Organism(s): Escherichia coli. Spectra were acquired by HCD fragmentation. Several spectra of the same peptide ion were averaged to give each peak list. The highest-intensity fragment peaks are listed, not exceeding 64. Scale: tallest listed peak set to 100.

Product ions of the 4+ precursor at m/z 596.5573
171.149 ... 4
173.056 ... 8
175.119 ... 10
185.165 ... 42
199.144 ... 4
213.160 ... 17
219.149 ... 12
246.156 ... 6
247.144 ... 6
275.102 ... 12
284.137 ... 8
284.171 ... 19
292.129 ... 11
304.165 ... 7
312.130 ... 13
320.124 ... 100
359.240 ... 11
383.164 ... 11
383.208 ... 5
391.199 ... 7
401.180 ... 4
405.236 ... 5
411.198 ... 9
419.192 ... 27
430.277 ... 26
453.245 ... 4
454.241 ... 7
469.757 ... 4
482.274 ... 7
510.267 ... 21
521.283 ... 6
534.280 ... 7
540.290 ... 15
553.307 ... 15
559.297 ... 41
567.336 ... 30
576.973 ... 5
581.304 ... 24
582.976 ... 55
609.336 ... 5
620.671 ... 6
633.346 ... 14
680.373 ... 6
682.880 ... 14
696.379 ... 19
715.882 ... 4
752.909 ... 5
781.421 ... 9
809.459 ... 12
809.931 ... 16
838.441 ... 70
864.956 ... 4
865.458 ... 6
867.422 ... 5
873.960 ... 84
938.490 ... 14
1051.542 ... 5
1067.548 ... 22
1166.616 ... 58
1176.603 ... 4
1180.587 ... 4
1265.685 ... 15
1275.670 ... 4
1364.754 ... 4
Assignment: DGFVIAGGGGM[+57.0215]VVVEELEHALAR, probability 99%
Chemical formula: C104H167N29O33S | Monoisotopic mass: 2382.2002 Da | Share of listed intensity explained: 51% | Bonds covered: 15 of 22 | Source protein: 3-oxoacyl-[acyl-carrier-protein] synthase 1 (fabB, P0A953) | Position in protein: 227-249 | Organism: Escherichia coli | Residues whose order the peaks leave open: D1-G2, I5-M11
Fragment matches:
  171.149 internal-VV-CO
  173.056 b2
  175.119 y1
  185.165 internal-VI-CO
  199.144 internal-VV
  213.160 internal-VI
  219.149 internal-FV-CO
  246.156 y2
  247.144 internal-FV
  284.171 y5^2+
  292.129 a3
  304.165 internal-GFV
  320.124 b3
  359.240 y3
  391.199 a4
  401.180 b4-H2O
  405.236 y7^2+
  419.192 b4
  430.277 y4
  469.757 y8^2+
  534.280 y9^2+
  567.336 y5
  633.346 y11^2+
  682.880 y12^2+
  696.379 y6
  809.459 y7
  1067.548 y9
  1166.616 y10
  1265.685 y11
  1364.754 y12